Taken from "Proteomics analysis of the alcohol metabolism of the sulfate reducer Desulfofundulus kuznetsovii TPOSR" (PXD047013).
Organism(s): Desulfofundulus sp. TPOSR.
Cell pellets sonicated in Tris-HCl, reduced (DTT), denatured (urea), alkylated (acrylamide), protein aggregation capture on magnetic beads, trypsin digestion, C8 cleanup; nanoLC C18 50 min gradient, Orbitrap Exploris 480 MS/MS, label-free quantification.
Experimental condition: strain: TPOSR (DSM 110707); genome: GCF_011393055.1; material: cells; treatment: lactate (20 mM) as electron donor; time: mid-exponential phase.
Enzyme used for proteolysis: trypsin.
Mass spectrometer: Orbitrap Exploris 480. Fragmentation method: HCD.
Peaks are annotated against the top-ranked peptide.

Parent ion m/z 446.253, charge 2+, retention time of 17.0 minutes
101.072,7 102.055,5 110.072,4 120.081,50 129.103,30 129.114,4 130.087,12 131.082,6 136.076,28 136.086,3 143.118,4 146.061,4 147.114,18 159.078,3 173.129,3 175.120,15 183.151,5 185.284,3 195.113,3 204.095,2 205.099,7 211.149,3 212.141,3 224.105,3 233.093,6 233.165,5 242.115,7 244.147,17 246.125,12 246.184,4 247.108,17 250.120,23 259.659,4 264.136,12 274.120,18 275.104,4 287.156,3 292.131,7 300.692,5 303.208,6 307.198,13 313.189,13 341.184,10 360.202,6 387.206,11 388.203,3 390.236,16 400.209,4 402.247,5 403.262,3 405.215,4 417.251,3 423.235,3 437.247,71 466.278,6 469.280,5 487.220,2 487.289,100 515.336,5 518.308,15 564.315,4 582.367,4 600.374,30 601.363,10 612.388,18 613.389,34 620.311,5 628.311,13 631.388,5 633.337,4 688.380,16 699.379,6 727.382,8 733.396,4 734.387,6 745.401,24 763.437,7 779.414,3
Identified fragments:
147.114 y1
246.184 y2
303.208 y3
390.236 y4
487.289 y5
244.147 y5++
600.374 y6
300.692 y6++
763.437 y7
292.131 b2
405.215 b3
745.401 b7
129.103 y1-H2O
130.087 y1-NH3
469.280 y5-H2O
582.367 y6-H2O
274.120 b2-H2O
275.104 b2-NH3
387.206 b3-H2O
628.311 b6-H2O
727.382 b7-H2O
101.072 a1
264.136 a2
437.247 precursor-H2O++
224.105 int. PSG-H2O
242.115 int. PSG
341.184 int. PSGV
136.076 imm. Y
Proposed sequence: QYLPSGVK (prob. 99%)
Modified residues: none; Calculated monoisotopic mass: 890.4862 Da; Intensity explained: 55%; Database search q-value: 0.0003; Source protein: Hydrophobic/amphiphilic exporter-1, HAE1 family (SAMN02745219_02166, A0A1M6I0K6); Residues: 117-124; Precursor neutral mass: 890.491 Da; Residues whose order the peaks leave open: none